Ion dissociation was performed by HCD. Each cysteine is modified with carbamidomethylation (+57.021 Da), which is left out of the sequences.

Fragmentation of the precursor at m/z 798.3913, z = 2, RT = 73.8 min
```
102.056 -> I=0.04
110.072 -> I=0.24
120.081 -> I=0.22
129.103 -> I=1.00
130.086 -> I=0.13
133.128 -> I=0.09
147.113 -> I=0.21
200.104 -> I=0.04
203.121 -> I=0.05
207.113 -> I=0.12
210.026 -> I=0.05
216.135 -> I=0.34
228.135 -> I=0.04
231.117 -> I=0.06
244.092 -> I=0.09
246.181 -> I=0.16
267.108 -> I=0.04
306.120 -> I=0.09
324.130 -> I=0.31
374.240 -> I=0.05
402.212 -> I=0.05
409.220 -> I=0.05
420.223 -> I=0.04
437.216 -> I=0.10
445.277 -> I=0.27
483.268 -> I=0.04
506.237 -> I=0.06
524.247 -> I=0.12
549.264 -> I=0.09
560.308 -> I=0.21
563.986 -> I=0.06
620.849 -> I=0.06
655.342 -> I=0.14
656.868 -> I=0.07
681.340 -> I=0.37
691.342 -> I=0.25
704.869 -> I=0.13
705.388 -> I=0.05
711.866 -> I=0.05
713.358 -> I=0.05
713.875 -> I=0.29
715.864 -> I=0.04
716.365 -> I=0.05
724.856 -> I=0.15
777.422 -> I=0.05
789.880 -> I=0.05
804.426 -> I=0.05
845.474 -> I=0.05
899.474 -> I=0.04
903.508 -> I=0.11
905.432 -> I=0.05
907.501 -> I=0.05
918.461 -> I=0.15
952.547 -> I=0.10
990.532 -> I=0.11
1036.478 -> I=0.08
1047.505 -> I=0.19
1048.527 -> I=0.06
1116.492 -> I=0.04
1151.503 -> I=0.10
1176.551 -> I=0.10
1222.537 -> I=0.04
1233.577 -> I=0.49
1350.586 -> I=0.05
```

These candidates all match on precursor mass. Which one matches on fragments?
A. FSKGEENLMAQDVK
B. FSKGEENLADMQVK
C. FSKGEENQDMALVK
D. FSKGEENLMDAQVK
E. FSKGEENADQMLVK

Select D (FSKGEENLMDAQVK). The b and y ions that match come to 16 for A, 16 for B, 12 for C, 20 for D and 12 for E.

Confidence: very strong, 99%
What each peak is: Imm-E at 102.06, Imm-F at 120.08, y1-H2O at 129.10, y1-NH3 at 130.09, y1 at 147.11, internal AQ at 200.10, a2 at 207.11, internal SK at 216.14, internal NL at 228.14, internal EN at 244.09, y2 at 246.18, y3 at 374.24, b4-H2O at 402.21, b4 at 420.22, y4 at 445.28, b5 at 549.26, y5 at 560.31, y12++ at 681.34, y6 at 691.34, y13++ at 724.86, precursor-NH3++ at 789.88, y7 at 804.43, b8 at 905.43, y8 at 918.46, b9 at 1036.48, y9 at 1047.51, b10 at 1151.50, y10 at 1176.55, b11 at 1222.54, y11 at 1233.58, b12 at 1350.59